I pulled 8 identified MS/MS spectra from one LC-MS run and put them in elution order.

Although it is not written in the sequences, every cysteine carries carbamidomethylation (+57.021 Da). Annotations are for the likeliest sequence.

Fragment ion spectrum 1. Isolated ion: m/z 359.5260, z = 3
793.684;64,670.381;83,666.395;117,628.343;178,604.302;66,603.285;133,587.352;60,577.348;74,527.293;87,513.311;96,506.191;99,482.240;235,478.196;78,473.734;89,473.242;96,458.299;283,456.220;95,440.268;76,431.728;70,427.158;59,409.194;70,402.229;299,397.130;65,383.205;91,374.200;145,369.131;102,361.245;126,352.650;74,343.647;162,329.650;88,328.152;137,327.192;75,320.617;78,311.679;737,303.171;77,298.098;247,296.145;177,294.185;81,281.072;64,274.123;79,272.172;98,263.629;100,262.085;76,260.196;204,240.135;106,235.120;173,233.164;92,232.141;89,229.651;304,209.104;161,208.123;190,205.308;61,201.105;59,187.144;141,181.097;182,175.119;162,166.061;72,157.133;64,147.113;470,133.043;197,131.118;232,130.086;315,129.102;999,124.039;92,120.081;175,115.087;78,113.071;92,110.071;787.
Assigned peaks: imm. H 110.071, y1-18 129.102, y1-17 130.086, imm. C(cam) 133.043, y1 147.113, y4^2 229.651, y2 260.196, b2 274.123, y3 361.245, y7^2 402.229, b7^2 409.194, y4 458.299, y8-18^2 473.242, y8-17^2 473.734, y8^2 482.240, int. CHAH 506.191, y5-18 577.348, y6 666.395
Peptide: LCHAHPTLK
Confidence in the match: 0.99
Other possibilities: none
Modifications: only the fixed ones | Matched intensity: 45% | Protein: Acyl-coenzyme A thioesterase 11 (Acot11, Q8VHQ9)

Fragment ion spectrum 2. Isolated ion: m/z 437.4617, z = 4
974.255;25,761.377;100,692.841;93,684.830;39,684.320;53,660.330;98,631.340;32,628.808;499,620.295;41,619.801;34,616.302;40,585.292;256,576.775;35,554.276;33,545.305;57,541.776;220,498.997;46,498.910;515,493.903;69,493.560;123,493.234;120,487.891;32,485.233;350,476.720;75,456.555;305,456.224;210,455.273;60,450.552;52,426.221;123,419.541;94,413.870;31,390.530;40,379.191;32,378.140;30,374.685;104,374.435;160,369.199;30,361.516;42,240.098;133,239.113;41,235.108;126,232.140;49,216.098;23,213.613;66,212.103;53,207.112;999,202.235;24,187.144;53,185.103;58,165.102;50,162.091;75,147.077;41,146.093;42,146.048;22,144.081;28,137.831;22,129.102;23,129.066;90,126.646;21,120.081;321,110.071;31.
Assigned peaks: imm. H 110.071, imm. F 120.081, y3^2 185.103, a2 207.112, y4^2 213.613, int. QS 216.098, y2 232.140, b2 235.108, y10^3 361.516, y3 369.199, y11^3 390.530, y12^3 419.541, y4 426.221, y9-17^2 476.720, y9^2 485.233, y10^2 541.776, y5 554.276, y11-17^2 576.775, y11^2 585.292, y12-18^2 619.801, y12-17^2 620.295, y12^2 628.808, y13-17^2 684.320, y13^2 692.841
Peptide: SFQQSSLGRDSQGHGR
Confidence in the match: 0.99
Other possibilities: none
Modifications: none | Matched intensity: 55%

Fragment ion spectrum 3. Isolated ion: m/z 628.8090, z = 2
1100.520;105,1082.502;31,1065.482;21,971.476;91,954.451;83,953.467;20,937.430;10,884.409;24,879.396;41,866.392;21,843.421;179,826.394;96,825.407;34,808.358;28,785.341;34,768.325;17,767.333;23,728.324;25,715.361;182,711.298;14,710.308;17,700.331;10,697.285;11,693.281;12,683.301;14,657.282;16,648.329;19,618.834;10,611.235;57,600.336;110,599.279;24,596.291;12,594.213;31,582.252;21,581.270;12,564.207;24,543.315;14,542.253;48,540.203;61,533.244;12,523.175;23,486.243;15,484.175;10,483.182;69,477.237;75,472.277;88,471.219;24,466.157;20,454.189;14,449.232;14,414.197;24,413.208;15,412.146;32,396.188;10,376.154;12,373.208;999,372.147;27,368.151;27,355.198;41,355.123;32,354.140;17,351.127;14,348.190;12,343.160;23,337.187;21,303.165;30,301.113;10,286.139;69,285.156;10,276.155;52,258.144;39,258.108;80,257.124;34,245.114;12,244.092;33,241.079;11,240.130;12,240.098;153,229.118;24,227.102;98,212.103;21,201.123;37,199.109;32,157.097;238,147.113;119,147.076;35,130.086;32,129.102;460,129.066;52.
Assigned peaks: int. GA 129.066, a2 129.102, y1-17 130.086, y1 147.113, b2 157.097, int. PE-28 199.109, int. VE-28 201.123, int. PE 227.102, int. VE 229.118, int. EQ-18 240.098, int. QD 244.092, int. QQ 257.124, int. EQ 258.108, a3 258.144, y2 276.155, b3 286.139, int. QDG 301.113, int. DGAV 343.160, y3-18 355.198, y3 373.208, b4-18 396.188, y8-18^2 413.208, b4 414.197, y4 472.277, y9-18^2 477.237, y9^2 486.243, b5 542.253, y5 543.315, y6 600.336, b6 657.282, y7 715.361, b8-18 767.333, b8 785.341, y8-18 825.407, y8-17 826.394, y8 843.421, b9-18 866.392, b9 884.409, y9-18 953.467, y9-17 954.451, y9 971.476, y10-18 1082.502, y10 1100.520
Peptide: GVEQQDGAVPEK
Confidence in the match: 0.99
Other possibilities: none
Modifications: none | Matched intensity: 80% | Protein: Microtubule-associated protein 1A (Map1a, Q9QYR6)

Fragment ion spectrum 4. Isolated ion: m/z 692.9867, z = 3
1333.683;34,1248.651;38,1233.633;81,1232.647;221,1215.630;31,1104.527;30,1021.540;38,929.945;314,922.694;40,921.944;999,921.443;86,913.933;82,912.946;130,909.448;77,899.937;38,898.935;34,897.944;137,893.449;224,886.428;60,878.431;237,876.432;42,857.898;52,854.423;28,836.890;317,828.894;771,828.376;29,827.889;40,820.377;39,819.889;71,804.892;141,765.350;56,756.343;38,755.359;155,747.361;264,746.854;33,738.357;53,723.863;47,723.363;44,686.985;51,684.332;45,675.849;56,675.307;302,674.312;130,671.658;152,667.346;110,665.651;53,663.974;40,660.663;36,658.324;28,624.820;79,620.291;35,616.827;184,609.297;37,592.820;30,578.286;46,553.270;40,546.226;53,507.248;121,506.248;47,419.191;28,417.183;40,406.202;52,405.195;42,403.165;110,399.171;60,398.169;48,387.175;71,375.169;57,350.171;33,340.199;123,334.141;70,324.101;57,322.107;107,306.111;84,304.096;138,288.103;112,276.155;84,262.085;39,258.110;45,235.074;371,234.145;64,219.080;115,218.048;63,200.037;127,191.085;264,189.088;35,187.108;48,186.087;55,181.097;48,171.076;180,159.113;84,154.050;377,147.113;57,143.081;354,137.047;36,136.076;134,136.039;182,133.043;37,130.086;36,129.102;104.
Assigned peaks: y1-18 129.102, y1-17 130.086, imm. C(cam) 133.043, imm. Y 136.076, y1 147.113, int. SV-28 159.113, b2-64 171.076, int. SV 187.108, int. TS 189.088, int. SM-28 191.085, int. SM 219.080, y2 234.145, b2 235.074, b3-64 258.110, int. CT 262.085, int. SMS-18 288.103, b3-18 304.096, int. SMS 306.111, b3 322.107, int. YC 324.101, int. M[Oxidation]SV 334.141, int. PNK 340.199, int. SVY 350.171, b4-18 403.165, y5 553.270, y11^2 616.827, y17^3 663.974, y12^2 667.346, prec-64^3 671.658, prec-18^3 686.985, y13-18^2 738.357, y13^2 747.361, y14-18^2 819.889, y14-17^2 820.377, y14^2 828.894, y8-17 876.432, y15^2 878.431, y8 893.449, y16-18^2 912.946, y16^2 921.944, y9 1021.540, y11 1232.647, y12 1333.683
Peptide: SM[Oxidation]SVYCTPNKPSRTSMSK
Confidence in the match: 0.99
Other possibilities: none
Modifications: oxidation on M2 | Matched intensity: 56%

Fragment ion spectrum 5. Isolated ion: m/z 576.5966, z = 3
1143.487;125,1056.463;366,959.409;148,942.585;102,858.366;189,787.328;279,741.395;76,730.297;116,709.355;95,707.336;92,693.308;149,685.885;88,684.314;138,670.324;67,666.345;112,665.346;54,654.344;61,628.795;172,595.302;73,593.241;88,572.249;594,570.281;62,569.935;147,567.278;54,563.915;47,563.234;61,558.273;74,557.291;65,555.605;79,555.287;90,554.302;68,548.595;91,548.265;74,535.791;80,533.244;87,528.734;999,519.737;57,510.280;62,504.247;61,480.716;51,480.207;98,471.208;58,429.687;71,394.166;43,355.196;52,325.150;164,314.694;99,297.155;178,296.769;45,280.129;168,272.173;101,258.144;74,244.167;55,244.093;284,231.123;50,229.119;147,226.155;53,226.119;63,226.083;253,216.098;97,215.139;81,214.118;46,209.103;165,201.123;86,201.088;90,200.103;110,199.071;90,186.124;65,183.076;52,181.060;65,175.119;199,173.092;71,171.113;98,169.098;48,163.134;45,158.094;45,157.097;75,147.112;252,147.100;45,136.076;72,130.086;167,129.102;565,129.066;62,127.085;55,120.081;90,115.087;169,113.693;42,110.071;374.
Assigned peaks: imm. H 110.071, int. AG 129.066, y1-17 158.094, int. TA 173.092, y1 175.119, int. NV-28 186.124, int. LS 201.123, int. NV 214.118, a2 216.098, b2-18 226.083, int. VE 229.119, b2 244.093, b3-18 325.150, y7^2 394.166, y8^2 429.687, y9-18^2 471.208, y9^2 480.207, y10-18^2 519.737, y10^2 528.734, b5-18 567.278, y11^2 572.249, y5 593.241, y12^2 628.795, y13-18^2 684.314, y13^2 693.308, y6 730.297, y7 787.328, y8 858.366, y9 959.409, y10 1056.463, y11 1143.487
Peptide: ENVELSPTAGHCNSGR
Confidence in the match: 0.99
Other possibilities: none
Modifications: only the fixed ones | Matched intensity: 51% | Protein: Neurofibromin (Nf1, Q04690)

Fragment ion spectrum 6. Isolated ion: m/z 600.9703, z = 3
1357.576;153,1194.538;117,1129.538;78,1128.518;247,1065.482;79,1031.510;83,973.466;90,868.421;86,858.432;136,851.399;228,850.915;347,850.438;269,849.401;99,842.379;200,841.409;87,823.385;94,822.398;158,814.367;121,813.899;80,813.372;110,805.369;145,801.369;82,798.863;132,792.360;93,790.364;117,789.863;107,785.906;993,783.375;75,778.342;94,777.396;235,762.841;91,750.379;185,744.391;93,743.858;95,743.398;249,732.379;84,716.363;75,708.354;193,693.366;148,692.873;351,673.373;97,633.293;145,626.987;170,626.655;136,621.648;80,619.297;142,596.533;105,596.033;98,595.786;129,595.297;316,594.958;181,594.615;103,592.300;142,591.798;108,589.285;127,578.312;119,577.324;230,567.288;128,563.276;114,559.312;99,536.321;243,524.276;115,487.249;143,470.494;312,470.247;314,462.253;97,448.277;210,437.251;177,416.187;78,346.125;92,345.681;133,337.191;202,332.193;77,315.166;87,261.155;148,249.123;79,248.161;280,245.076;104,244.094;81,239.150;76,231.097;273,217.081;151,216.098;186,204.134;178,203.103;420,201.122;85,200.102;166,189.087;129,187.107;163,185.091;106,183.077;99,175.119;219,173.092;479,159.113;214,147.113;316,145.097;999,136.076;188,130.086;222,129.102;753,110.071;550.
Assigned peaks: imm. H 110.071, imm. Y 136.076, y1 175.119, a2 203.103, b2 231.097, int. ADG 244.094, y5^2 337.191, y3 437.251, y8^2 487.249, y14^3 524.276, y4 536.321, y15^3 567.288, prec-18^3 594.958, prec-17^3 595.297, b12^2 633.293, y5 673.373, y12^2 692.873, b14^2 732.379, y13^2 750.379, y14-17^2 777.396, y14^2 785.906, b15-17^2 805.369, b15^2 813.899, y15-18^2 841.409, y15^2 850.438, y8 973.466, b11 1128.518
Peptide: TEADGRVVEGNHVVYR
Confidence in the match: 0.99
Other possibilities: none
Modifications: none | Matched intensity: 34%

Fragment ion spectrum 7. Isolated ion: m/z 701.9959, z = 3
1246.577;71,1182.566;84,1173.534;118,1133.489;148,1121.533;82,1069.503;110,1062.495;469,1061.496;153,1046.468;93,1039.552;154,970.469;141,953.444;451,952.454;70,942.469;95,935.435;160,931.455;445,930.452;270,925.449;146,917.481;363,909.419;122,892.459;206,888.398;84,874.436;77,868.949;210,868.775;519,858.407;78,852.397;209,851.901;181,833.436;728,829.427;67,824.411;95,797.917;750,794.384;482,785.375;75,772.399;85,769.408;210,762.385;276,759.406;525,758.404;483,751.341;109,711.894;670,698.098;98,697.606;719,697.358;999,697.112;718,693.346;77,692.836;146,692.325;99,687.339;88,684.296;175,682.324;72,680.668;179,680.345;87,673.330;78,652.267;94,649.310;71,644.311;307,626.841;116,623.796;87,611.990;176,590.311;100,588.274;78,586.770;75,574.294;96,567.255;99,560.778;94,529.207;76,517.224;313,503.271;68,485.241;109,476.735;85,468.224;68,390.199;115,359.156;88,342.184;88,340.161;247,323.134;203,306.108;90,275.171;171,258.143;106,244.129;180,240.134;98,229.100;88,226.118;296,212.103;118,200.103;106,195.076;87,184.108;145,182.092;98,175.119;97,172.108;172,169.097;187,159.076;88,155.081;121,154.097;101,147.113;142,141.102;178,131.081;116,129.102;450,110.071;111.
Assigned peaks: imm. H 110.071, a2 131.081, b2 159.076, y1 175.119, b5 517.224, y11^2 567.255, y6-64 588.274, y12^2 623.796, y18^3 649.310, y6 652.267, y13^2 680.345, prec-64^3 680.668, y7-64 687.339, y7 751.341, y15-64^2 762.385, y15-18^2 785.375, y15^2 794.384, y16^2 851.901, y16^2 isotope 852.397, b8 858.407, y8 888.398, y9-64 925.449, y10 1046.468, y11-64 1069.503, y11 1133.489, y12 1246.577
Peptide: SADKDPMLLSGTHVM[Oxidation]EGSGR
Confidence in the match: 0.90
Other possibilities: none
Modifications: oxidation on M15 | Matched intensity: 18%
Likely interfering peptide: QAGGGVRGEGTPAAGDGLGRPLGPTPSQSR (4+), giving b2 200.103, y5 574.294, y7 772.399, b11 970.469, y10 1039.552

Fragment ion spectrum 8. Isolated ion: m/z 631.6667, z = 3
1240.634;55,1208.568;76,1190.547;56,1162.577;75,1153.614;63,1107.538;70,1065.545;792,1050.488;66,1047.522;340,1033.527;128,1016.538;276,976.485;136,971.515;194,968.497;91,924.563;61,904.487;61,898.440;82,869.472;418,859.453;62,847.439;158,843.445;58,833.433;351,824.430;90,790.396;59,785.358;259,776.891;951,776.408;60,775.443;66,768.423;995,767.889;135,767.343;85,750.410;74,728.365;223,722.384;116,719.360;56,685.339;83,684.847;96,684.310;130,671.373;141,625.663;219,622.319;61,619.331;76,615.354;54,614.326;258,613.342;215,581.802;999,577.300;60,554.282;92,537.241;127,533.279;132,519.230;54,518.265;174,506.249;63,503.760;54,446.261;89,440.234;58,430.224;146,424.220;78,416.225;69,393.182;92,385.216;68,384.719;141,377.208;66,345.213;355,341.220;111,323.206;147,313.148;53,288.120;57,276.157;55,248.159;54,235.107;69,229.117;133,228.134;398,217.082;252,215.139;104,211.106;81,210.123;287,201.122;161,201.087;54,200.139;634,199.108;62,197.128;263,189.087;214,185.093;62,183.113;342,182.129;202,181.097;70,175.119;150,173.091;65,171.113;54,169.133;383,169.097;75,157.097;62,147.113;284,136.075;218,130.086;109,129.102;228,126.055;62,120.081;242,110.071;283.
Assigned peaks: imm. H 110.071, imm. F 120.081, y1-18 129.102, y1-17 130.086, y1 147.113, int. PS-28 157.097, int. TP-28 171.113, int. TP-18 181.097, int. PS 185.093, int. TP 199.108, a2 200.139, b2-18 210.123, b2-17 211.106, b2 228.134, y2 248.159, int. PSGA 313.148, b3-18 323.206, b3 341.220, y3 345.213, y7^2 384.719, int. TPPQ 424.220, b9-18^2 430.224, y4 446.261, b10-18^2 503.760, y15^3 518.265, int. PSGASH 537.241, b11-18^2 554.282, y10^2 577.300, int. PPQTPT 622.319, prec-18^3 625.663, y6 671.373, y13^2 684.847, y14-18^2 719.360, b8-18 722.384, y14^2 728.365, y7-18 750.410, y15-18^2 767.889, y7 768.423, y15^2 776.891, y16-18^2 824.430, y16^2 833.433, y8 869.472, y9 1016.538, y11 1240.634
Peptide: QVLPSGASHFTPPQTPTK
Confidence in the match: 0.99
Other possibilities: none
Modifications: none | Matched intensity: 51% | Protein: Caskin-1 (Caskin1, Q6P9K8)

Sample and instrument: Species in the dataset: Homo sapiens and Mus musculus. Conditions of this sample: strain: C57BL/6; material: cerebellum; genotype: wild type; extract: whole tissue lysate (8 M urea); method: Orbitrap Exploris 480. Proteins were cut into peptides with trypsin. Tandem mass spectra were obtained by HCD.